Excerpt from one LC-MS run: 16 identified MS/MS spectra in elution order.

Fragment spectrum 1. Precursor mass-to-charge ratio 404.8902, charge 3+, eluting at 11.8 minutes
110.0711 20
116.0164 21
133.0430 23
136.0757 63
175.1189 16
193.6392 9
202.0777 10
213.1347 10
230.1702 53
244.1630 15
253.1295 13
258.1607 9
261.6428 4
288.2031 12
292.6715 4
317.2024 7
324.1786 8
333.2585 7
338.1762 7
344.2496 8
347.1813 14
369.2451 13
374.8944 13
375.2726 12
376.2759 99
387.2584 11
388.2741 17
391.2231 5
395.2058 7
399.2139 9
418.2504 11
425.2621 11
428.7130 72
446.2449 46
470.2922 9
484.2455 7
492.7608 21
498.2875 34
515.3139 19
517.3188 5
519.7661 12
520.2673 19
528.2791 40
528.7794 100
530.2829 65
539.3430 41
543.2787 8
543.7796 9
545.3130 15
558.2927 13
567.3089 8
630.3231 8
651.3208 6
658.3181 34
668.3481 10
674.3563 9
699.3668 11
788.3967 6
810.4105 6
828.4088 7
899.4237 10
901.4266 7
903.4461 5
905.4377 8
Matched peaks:
ion	m/z
intact tag	230.1702
b2+	446.2449
imm(H)	110.0711
y1+	175.1189
b3+	545.3130
y2+	288.2031
a2+	418.2504
y3+	425.2621
y3++	213.1347
y5+	668.3481
b4+	674.3563
prec-NH3+++	399.2139
b1+	317.2024
b5+	788.3967
y5-NH3+	651.3208
a3+	517.3188
y4-NH3++	261.6428
Ranking:
1. (tmt)-SEVENHIR, almost certain, 99%

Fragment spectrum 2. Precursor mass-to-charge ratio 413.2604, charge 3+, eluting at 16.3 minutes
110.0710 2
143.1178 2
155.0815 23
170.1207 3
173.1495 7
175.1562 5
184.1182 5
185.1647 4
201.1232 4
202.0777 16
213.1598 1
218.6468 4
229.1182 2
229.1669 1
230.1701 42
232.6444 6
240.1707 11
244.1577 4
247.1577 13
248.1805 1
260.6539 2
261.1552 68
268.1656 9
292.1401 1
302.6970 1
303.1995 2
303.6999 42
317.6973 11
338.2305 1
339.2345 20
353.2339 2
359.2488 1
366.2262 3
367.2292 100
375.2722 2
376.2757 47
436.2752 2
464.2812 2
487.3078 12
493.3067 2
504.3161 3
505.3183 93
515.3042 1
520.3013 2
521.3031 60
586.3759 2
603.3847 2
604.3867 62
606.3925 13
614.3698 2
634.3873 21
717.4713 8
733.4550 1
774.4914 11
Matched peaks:
ion	m/z
b1+	367.2292
y2+	505.3183
b3++	261.1552
y3+	604.3867
b3+	521.3031
y1+	376.2757
intact tag	230.1701
int PG	155.0815
b4+	634.3873
a1+	339.2345
a4+	606.3925
y2-H2O+	487.3078
y5+	774.4914
b4++	317.6973
int PGI	268.1656
y4+	717.4713
b2++	232.6444
b1++	184.1182
int VE-CO	201.1232
int IV-CO	185.1647
y2-H2O++	244.1577
a3+	493.3067
y6++	436.2752
int VE	229.1182
b2+	464.2812
imm(H)	110.0710
y3-H2O+	586.3759
y3++	302.6970
b5+	733.4550
y1-NH3+	359.2488
int IV	213.1598
Ranking:
1. (tmt)-HPGIVEK(tmt), almost certain, 99%

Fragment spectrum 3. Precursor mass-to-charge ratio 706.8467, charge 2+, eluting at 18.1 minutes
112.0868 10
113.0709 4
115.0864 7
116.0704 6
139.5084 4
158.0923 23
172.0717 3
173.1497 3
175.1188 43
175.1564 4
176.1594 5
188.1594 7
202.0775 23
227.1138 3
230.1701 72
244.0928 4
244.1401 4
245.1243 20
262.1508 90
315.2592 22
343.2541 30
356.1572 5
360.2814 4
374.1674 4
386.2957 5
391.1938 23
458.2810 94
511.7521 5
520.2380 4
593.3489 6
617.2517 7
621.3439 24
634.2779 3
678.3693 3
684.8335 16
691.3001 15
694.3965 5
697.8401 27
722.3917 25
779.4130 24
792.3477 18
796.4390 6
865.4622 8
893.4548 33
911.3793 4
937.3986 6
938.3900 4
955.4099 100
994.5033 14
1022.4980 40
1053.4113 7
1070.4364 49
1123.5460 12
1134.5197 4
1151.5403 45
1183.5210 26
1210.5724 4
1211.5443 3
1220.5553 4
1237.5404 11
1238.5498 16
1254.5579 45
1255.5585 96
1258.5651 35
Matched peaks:
ion	m/z
y8+	955.4099
b2+	458.2810
y2+	262.1508
intact tag	230.1701
y9+	1070.4364
b8+	1151.5403
y1+	175.1188
b7+	1022.4980
b6+	893.4548
b1+	343.2541
prec-H2O++	697.8401
b4+	722.3917
b3+	621.3439
b5+	779.4130
y1-NH3+	158.0923
y3+	391.1938
a1+	315.2592
y2-NH3+	245.1243
y7+	792.3477
y6+	691.3001
a7+	994.5033
a8+	1123.5460
imm(R-NH3)	112.0868
a6+	865.4622
y5-NH3+	617.2517
y9-NH3+	1053.4113
a3+	593.3489
y8-H2O+	937.3986
a4+	694.3965
b9-H2O+	1220.5553
y8-NH3+	938.3900
b8-NH3+	1134.5197
y2-H2O+	244.1401
y3-NH3+	374.1674
int NE	244.0928
y4+	520.2380
int GN	172.0717
y5+	634.2779
Ranking:
1. (tmt)-LDYTGNEESR, almost certain, 99%

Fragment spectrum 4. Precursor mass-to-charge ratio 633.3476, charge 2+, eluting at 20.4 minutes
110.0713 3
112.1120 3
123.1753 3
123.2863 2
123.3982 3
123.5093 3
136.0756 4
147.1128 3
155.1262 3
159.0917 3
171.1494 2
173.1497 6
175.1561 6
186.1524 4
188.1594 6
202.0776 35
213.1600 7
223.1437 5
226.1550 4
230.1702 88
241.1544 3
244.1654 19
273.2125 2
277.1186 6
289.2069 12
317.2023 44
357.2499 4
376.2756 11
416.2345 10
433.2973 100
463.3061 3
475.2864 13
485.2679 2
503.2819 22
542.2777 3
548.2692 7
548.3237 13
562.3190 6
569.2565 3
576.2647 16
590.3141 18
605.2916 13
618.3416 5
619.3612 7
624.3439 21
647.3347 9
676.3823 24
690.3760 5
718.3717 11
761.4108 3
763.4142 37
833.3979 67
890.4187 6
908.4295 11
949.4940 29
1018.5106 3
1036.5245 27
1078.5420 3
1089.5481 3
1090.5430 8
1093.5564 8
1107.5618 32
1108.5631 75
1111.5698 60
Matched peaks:
ion	m/z
y2+	433.2973
intact tag	230.1702
b6+	833.3979
b1+	317.2023
y6+	763.4142
y7+	949.4940
y5+	676.3823
b2+	503.2819
prec-H2O++	624.3439
b3+	590.3141
y3+	548.3237
a2+	475.2864
a1+	289.2069
b5+	718.3717
y1+	376.2756
b4+	647.3347
y4+	619.3612
a3+	562.3190
b7+	890.4187
a5+	690.3760
imm(W)	159.0917
b2-H2O+	485.2679
Ranking:
1. (tmt)-SWSGADGK(tmt), almost certain, 99%

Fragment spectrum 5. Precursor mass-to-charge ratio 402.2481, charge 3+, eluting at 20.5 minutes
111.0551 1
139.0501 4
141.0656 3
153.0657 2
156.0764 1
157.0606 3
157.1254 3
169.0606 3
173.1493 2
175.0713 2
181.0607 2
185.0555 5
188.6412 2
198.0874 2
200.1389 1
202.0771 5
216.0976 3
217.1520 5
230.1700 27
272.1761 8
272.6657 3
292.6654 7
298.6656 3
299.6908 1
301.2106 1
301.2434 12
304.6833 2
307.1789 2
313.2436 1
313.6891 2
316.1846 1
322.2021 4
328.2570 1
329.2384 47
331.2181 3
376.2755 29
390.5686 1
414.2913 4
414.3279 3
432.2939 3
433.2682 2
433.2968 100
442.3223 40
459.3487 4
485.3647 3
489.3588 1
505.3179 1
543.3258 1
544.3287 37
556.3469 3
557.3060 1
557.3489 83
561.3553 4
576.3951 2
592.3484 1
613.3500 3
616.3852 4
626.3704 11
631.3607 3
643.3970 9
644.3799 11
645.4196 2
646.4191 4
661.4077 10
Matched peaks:
ion	m/z
y2+	433.2968
b3+	557.3489
b1+	329.2384
b2+	442.3223
y3-NH3+	544.3287
y1+	376.2755
intact tag	230.1700
a1+	301.2434
b4-H2O+	626.3704
b4+	644.3799
y2++	217.1520
y3+	561.3553
a4+	616.3852
a2+	414.3279
y3-NH3++	272.6657
int SQ	216.0976
y4-NH3+	631.3607
y1++	188.6412
int SQ-H2O	198.0874
y4-NH3++	316.1846
Ranking:
1. (tmt)-VLDSQGK(tmt), highly likely, 95%

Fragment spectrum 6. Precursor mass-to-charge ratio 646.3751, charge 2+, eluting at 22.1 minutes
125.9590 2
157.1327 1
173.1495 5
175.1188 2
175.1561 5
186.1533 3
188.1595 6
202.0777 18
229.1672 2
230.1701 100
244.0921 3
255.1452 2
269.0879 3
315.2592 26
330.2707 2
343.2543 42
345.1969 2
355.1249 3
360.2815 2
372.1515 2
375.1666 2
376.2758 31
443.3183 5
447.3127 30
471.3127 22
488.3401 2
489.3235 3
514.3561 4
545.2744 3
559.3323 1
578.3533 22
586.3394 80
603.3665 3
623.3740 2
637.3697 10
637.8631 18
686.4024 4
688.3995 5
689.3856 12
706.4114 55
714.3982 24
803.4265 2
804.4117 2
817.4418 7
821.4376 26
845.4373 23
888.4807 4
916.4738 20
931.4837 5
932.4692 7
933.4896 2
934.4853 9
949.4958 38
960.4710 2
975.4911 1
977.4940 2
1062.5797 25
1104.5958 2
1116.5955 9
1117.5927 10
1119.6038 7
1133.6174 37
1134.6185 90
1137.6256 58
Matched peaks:
ion	m/z
intact tag	230.1701
b3+	586.3394
y4+	706.4114
b1+	343.2543
y6+	949.4958
y1+	376.2758
y2+	447.3127
a1+	315.2592
y5+	821.4376
b4+	714.3982
b5+	845.4373
b2+	471.3127
y3+	578.3533
b6+	916.4738
prec-NH3++	637.8631
y4-NH3+	689.3856
prec-H2O++	637.3697
y6-NH3+	932.4692
a5+	817.4418
y4-H2O+	688.3995
a2+	443.3183
y6-H2O+	931.4837
a4+	686.4024
a6+	888.4807
int QD	244.0921
int QDQ	372.1515
y5-NH3+	804.4117
y5-H2O+	803.4265
y4-NH3++	345.1969
Ranking:
1. (tmt)-LQDQMAK(tmt), almost certain, 99%

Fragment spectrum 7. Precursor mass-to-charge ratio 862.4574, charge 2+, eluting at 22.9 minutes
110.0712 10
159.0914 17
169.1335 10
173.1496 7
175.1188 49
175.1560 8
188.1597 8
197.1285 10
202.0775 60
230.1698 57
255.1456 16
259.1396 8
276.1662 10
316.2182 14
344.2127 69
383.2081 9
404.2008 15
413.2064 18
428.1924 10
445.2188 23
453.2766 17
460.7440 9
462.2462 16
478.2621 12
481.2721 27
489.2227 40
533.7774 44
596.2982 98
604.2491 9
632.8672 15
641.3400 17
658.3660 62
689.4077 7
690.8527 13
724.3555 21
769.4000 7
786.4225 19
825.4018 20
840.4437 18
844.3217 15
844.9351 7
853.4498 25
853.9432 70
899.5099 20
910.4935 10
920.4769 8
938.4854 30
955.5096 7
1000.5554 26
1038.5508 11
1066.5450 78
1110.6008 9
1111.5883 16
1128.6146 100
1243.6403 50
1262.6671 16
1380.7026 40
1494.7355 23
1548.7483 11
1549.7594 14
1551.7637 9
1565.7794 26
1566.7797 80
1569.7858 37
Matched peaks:
ion	m/z
y9+	1128.6146
b3+	596.2982
b7+	1066.5450
prec-NH3++	853.9432
b1+	344.2127
y5+	658.3660
intact tag	230.1698
y10+	1243.6403
y1+	175.1188
b7++	533.7774
y11+	1380.7026
b6+	938.4854
b2+	481.2721
y8+	1000.5554
prec-H2O++	853.4498
y3-NH3+	445.2188
b4+	724.3555
b5+	825.4018
y7+	899.5099
y6+	786.4225
y5-NH3+	641.3400
a2+	453.2766
imm(W)	159.0914
y3+	462.2462
y9-NH3+	1111.5883
b9+	1262.6671
a1+	316.2182
y11++	690.8527
a7+	1038.5508
y2+	276.1662
imm(H)	110.0712
a6+	910.4935
int PV-CO	169.1335
int PV	197.1285
y9-H2O+	1110.6008
int PVW	383.2081
b6-H2O++	460.7440
b6-H2O+	920.4769
y2-NH3+	259.1396
y6-NH3+	769.4000
Ranking:
1. (tmt)-NHDQTLQPVWTR, almost certain, 99%

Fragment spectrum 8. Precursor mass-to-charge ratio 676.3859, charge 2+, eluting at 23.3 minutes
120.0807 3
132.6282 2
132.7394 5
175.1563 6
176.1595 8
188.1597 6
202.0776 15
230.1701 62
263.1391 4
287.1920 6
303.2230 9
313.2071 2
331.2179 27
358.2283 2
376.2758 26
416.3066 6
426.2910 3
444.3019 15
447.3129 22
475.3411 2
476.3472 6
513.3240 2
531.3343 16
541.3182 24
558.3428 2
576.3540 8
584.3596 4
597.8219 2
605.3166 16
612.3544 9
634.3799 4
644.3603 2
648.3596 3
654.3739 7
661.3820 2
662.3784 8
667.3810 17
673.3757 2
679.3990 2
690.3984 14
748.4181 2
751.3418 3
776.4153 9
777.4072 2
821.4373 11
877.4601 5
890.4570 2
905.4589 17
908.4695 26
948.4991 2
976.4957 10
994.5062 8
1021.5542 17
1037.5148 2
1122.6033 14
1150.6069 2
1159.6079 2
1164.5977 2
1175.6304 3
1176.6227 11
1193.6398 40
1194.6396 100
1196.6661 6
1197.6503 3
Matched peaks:
ion	m/z
intact tag	230.1701
b1+	331.2179
y6+	908.4695
y1+	376.2758
y2+	447.3129
prec-H2O++	667.3810
b6+	905.4589
y7+	1021.5542
b2+	444.3019
y4+	690.3984
b7+	976.4957
b5+	776.4153
a1+	303.2230
b4+	662.3784
y3+	576.3540
a2+	416.3066
a6+	877.4601
a4+	634.3799
b2-H2O+	426.2910
y6-H2O+	890.4570
y4-NH3+	673.3757
a7+	948.4991
y3-H2O+	558.3428
a5+	748.4181
b4-H2O+	644.3603
Ranking:
1. (tmt)-TIM(ox)ANEAK(tmt), almost certain, 99%

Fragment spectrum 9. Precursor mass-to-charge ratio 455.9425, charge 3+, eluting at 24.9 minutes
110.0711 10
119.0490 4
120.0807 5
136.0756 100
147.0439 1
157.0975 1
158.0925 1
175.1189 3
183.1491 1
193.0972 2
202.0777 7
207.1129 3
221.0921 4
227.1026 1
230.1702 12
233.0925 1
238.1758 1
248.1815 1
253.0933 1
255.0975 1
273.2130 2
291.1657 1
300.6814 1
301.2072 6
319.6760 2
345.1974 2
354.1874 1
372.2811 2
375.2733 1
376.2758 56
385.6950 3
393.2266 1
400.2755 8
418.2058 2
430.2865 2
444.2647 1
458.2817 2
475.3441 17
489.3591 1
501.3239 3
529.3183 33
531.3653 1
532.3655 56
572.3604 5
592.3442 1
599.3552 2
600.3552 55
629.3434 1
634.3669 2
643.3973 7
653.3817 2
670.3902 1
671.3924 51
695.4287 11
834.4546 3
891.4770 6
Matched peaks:
ion	m/z
imm(Y)	136.0756
y1+	376.2758
y3+	532.3655
b4+	600.3552
b5+	671.3924
b3+	529.3183
y2+	475.3441
intact tag	230.1702
y4+	695.4287
b2+	400.2755
a5+	643.3973
b1+	301.2072
b7+	891.4770
a4+	572.3604
int YG	221.0921
b6+	834.4546
a3+	501.3239
a1+	273.2130
a2+	372.2811
int YG-CO	193.0972
b5-H2O+	653.3817
int GV	157.0975
y2++	238.1758
Ranking:
1. (tmt)-AVEAAYGVK(tmt), almost certain, 99%

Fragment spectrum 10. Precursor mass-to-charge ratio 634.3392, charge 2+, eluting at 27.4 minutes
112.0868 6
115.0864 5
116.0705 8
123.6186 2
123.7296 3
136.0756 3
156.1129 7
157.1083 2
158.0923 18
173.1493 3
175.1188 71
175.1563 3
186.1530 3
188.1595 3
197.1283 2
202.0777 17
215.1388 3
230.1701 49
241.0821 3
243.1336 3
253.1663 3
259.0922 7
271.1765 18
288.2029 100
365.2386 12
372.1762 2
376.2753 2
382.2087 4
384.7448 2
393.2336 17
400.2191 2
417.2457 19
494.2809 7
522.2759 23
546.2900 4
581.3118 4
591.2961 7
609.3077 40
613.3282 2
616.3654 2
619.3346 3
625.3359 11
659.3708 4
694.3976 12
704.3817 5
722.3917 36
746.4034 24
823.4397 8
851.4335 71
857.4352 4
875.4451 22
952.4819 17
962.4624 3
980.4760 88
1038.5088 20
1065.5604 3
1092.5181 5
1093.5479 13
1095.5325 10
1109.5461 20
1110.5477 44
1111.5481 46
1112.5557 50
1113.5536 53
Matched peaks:
ion	m/z
y2+	288.2029
b6+	980.4760
b5+	851.4335
y1+	175.1188
intact tag	230.1701
b3+	609.3077
b4+	722.3917
y6+	746.4034
b2+	522.2759
y7+	875.4451
y3+	417.2457
y2-NH3+	271.1765
y1-NH3+	158.0923
b1+	393.2336
a6+	952.4819
a1+	365.2386
a4+	694.3976
prec-H2O++	625.3359
a5+	823.4397
a2+	494.2809
b3-H2O+	591.2961
int EE	259.0922
imm(R-NH3)	112.0868
b4-H2O+	704.3817
a3+	581.3118
y5+	659.3708
y4+	546.2900
y7-H2O+	857.4352
b6-H2O+	962.4624
imm(Y)	136.0756
int IE	243.1336
int EE-H2O	241.0821
int IE-CO	215.1388
y1-H2O+	157.1083
int IEE	372.1762
y3-NH3+	400.2191
Ranking:
1. (tmt)-YESIEELR, highly likely, 90%
2. (tmt)-YESLEELR, less likely, 10%

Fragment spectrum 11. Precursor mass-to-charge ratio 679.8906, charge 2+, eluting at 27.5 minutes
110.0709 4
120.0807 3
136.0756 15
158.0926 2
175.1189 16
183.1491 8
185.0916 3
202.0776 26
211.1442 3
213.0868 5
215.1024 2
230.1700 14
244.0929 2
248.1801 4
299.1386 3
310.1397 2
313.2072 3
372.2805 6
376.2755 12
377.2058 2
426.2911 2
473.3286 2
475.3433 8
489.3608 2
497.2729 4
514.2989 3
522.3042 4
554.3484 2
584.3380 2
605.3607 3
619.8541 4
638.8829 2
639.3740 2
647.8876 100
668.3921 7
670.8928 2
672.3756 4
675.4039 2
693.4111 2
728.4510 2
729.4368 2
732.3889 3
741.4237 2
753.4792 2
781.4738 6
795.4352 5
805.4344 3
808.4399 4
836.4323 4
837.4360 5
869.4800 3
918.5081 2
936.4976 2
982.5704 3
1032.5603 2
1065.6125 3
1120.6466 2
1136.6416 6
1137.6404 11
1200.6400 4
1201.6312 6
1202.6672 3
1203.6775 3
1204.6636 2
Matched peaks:
ion	m/z
prec-CH4SO++	647.8876
y1+	175.1189
intact tag	230.1700
b4-CH4SO+	668.3921
b5-CH4SO+	781.4738
y4-NH3+	497.2729
y8+	982.5704
y4+	514.2989
y7+	869.4800
b4+	732.3889
y1-NH3+	158.0926
y6+	741.4237
b3-CH4SO+	554.3484
b2-CH4SO+	426.2911
b1+	377.2058
Ranking:
1. (tmt)-M(ox)IQNIPLER, highly likely, 90%

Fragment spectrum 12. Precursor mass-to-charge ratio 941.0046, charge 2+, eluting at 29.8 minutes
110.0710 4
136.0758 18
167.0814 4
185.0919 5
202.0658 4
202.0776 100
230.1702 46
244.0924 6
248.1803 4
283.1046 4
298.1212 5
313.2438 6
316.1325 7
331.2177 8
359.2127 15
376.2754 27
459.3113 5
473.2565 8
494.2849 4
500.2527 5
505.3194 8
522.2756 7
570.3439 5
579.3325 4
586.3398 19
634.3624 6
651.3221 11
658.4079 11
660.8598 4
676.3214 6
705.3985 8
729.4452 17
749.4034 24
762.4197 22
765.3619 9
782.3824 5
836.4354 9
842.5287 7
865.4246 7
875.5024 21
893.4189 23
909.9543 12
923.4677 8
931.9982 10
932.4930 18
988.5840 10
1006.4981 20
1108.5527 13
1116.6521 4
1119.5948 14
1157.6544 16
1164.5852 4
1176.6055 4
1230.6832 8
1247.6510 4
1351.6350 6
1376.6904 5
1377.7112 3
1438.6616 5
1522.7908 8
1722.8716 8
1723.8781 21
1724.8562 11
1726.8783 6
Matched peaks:
ion	m/z
intact tag	230.1702
y1+	376.2754
b5+	893.4189
y5+	762.4197
y6+	875.5024
b6+	1006.4981
imm(Y)	136.0758
prec-NH3++	932.4930
b1+	359.2127
b7+	1119.5948
b3+	651.3221
prec-H2O++	931.9982
y7+	988.5840
b4+	765.3619
a1+	331.2177
y4+	705.3985
y9+	1230.6832
y2+	505.3194
y11+	1522.7908
a5+	865.4246
b2+	522.2756
y3+	634.3624
b10+	1376.6904
b9+	1247.6510
b8+	1176.6055
a2+	494.2849
y8+	1116.6521
Ranking:
1. (tmt)-EYENQILGAEEK(tmt), almost certain, 99%

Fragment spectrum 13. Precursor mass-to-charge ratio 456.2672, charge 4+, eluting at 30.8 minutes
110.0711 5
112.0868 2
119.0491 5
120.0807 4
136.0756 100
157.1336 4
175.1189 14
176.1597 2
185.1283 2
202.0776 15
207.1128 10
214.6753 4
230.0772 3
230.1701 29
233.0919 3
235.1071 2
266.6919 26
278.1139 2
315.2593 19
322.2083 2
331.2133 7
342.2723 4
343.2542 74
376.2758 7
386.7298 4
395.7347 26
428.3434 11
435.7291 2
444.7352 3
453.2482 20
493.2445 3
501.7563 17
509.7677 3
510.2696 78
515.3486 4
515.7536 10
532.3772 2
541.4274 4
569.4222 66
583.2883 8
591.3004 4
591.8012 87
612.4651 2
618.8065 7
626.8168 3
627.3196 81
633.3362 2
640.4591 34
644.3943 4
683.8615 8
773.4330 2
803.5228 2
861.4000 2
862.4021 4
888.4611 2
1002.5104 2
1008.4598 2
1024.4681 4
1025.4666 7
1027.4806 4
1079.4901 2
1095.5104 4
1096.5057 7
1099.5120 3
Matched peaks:
ion	m/z
imm(Y)	136.0756
y7++	591.8012
y8++	627.3196
y6++	510.2696
b1+	343.2542
b3+	569.4222
b4+	640.4591
intact tag	230.1701
y4++	395.7347
y2++	266.6919
y5++	453.2482
a1+	315.2593
y6-NH3++	501.7563
y1+	175.1189
a2+	428.3434
int AY-CO	207.1128
y7-NH3++	583.2883
y9++	683.8615
y8-NH3++	618.8065
y3++	331.2133
y2-NH3+	515.3486
a3+	541.4274
y4-H2O++	386.7298
int LA-CO	157.1336
y3-NH3+	644.3943
y5-NH3++	444.7352
int ND	230.0772
int AY	235.1071
int YN	278.1139
y6-NH3+	1002.5104
y5-NH3+	888.4611
y4-NH3+	773.4330
y2+	532.3772
int LA	185.1283
a4+	612.4651
imm(R-NH3)	112.0868
y3-H2O++	322.2083
b5+	803.5228
Ranking:
1. (tmt)-IILAYNDEEK(tmt)R, almost certain, 99%

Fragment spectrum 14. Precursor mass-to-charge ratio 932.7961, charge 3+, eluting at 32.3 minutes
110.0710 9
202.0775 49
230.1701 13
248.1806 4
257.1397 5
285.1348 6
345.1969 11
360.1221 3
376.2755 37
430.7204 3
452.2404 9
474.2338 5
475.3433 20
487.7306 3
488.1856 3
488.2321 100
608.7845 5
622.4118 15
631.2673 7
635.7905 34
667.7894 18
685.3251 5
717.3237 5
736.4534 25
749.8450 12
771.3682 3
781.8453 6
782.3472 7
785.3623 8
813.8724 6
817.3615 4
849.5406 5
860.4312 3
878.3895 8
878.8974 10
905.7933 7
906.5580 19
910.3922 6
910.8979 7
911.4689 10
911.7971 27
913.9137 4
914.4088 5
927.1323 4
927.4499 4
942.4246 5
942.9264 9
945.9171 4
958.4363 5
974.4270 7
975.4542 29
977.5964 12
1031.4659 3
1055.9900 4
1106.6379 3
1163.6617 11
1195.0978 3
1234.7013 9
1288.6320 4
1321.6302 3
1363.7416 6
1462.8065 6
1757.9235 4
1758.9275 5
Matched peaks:
ion	m/z
b6++	488.2321
y1+	376.2755
b6+	975.4542
y4+	736.4534
y2+	475.3433
y6+	906.5580
b9++	667.7894
y3+	622.4118
intact tag	230.1701
y7+	977.5964
b1+	345.1969
y9+	1163.6617
y15++	911.4689
y10+	1234.7013
b16++	974.4270
b14++ isotope	910.8979
b11++ isotope	782.3472
b11++	781.8453
b14++	910.3922
y11+	1363.7416
y12+	1462.8065
y5+	849.5406
b10++	717.3237
b6-NH3+	958.4363
y15-CH4SO+ isotope	1758.9275
y15-CH4SO+	1757.9235
b15++	945.9171
b12++	817.3615
y8+	1106.6379
b5+	860.4312
int DPM(ox)	360.1221
b5++	430.7204
Ranking:
1. (tmt)-DTREEDPM(ox)DVEAGEAGLNFVK(tmt), almost certain, 99%

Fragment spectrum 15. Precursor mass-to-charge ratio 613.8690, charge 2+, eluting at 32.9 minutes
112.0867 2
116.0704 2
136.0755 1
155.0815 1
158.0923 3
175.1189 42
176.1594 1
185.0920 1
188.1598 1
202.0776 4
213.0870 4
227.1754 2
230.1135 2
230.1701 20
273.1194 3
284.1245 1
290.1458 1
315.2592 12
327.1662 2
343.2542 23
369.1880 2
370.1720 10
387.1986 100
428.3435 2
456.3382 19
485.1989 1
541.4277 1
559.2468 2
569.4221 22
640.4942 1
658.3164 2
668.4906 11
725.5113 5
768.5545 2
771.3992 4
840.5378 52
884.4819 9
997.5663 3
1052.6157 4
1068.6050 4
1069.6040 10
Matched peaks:
ion	m/z
y3+	387.1986
b6+	840.5378
y1+	175.1189
b1+	343.2542
b3+	569.4221
intact tag	230.1701
b2+	456.3382
a1+	315.2592
b4+	668.4906
y3-NH3+	370.1720
y8+	884.4819
b5+	725.5113
y7+	771.3992
b8+	1052.6157
int DP	213.0870
y2-NH3+	273.1194
y1-NH3+	158.0923
a2+	428.3435
imm(R-NH3)	112.0867
y6+	658.3164
y3-H2O+	369.1880
int IL	227.1754
y5+	559.2468
a3+	541.4277
y2+	290.1458
int DP-CO	185.0920
a4+	640.4942
y4-NH3+	485.1989
Ranking:
1. (tmt)-IILVGDPDR, almost certain, 99%

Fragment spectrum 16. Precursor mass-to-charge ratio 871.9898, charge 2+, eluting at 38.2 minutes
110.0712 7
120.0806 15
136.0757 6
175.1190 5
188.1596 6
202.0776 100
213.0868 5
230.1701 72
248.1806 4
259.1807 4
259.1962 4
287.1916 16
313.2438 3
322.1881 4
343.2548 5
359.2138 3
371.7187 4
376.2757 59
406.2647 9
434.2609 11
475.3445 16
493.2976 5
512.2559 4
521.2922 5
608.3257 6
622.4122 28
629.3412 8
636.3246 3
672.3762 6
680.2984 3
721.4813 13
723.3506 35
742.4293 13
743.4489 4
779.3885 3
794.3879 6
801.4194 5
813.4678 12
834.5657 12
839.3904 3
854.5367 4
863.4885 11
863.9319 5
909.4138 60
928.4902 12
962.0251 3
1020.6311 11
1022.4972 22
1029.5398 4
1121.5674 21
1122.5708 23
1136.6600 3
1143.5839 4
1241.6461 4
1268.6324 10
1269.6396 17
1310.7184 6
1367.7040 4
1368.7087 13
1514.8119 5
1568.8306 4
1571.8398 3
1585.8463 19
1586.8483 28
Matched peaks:
ion	m/z
intact tag	230.1701
b7+	909.4138
y1+	376.2757
b5+	723.3506
y3+	622.4122
b9+ isotope	1122.5708
b8+	1022.4972
b9+	1121.5674
b1+	287.1916
y2+	475.3445
imm(F)	120.0806
y4+	721.4813
y5+	834.5657
b2+	434.2609
y7+	1020.6311
b10+	1268.6324
a2+	406.2647
b6+	794.3879
b4+	608.3257
b3+	521.2922
a3+	493.2976
b11+	1367.7040
a1+	259.1962
Ranking:
1. (tmt)-GFSSDADIVFVK(tmt), almost certain, 99%

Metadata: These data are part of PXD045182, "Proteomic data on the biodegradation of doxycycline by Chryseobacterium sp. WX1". The sample was obtained from Chryseobacterium sp. P567. Digest: trypsin. Instrument: Orbitrap Exploris 480; fragmentation: HCD.